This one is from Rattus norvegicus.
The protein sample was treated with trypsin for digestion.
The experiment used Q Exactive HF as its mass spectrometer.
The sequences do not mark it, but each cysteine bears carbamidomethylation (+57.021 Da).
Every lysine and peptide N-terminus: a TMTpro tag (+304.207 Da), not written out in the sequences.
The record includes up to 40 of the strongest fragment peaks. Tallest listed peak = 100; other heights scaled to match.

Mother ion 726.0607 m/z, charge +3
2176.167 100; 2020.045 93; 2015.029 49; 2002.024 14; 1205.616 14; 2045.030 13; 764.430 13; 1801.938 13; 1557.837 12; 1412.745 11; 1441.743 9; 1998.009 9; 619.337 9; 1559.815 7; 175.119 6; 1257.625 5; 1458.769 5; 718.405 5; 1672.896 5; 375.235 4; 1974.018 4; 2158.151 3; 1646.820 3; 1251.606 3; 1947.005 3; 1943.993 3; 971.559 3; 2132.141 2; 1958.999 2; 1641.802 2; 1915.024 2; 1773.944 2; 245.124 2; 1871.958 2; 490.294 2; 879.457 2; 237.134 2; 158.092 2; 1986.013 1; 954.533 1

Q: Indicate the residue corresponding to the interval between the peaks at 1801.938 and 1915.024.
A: The observed gap, 113.086, agrees with the residue mass of leucine or isoleucine (L/I), 113.084.

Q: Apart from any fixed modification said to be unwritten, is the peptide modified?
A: No modification to report.

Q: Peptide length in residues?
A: A total of 16 residues.

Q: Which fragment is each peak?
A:
mz,ion
175.12,y1
375.24,y3
764.43,y6
879.46,y7
1205.62,y10
1458.77,y12
1557.84,y13
490.29,b2
619.34,b3
718.41,b4
971.56,b6
1412.75,b10
1559.82,b11
1672.90,b12
1801.94,b13
1915.02,b14
158.09,y1-NH3
245.12,y2-NH3
1441.74,y12-NH3
954.53,b6-NH3
1773.94,a13
2176.17,p

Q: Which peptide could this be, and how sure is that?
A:
* GQEVPRPQTDFLELSR (confident)